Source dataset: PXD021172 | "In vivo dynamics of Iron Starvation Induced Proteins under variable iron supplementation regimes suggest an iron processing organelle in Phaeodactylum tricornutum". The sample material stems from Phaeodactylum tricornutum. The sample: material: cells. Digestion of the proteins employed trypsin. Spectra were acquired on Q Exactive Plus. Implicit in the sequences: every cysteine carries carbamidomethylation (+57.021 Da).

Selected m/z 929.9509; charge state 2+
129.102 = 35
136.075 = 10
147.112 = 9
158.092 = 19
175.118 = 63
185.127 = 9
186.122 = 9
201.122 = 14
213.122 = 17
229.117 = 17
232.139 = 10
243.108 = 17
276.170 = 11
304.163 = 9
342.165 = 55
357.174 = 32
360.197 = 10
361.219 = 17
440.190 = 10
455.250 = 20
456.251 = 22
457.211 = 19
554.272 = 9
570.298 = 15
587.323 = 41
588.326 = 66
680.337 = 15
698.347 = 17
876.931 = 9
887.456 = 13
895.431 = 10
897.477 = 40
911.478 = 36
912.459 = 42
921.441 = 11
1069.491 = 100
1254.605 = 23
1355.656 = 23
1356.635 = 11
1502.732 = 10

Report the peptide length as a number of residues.
16 residues.

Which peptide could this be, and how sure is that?
VEQFTGKPYEFGDVSR [99%]

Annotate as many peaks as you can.
175.118 (y1), 361.219 (y3), 680.337 (y6), 1069.491 (y9), 1254.605 (y11), 1355.656 (y12), 1502.732 (y13), 229.117 (b2), 357.174 (b3), 887.456 (b8), 158.092 (y1-NH3), 201.122 (a2), 921.441 (parent-NH3^2), 136.075 (imm Y)

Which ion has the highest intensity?
Peak m/z 1069.491 -> y9: the last 9 residues (PYEFGDVSR), charge 1+.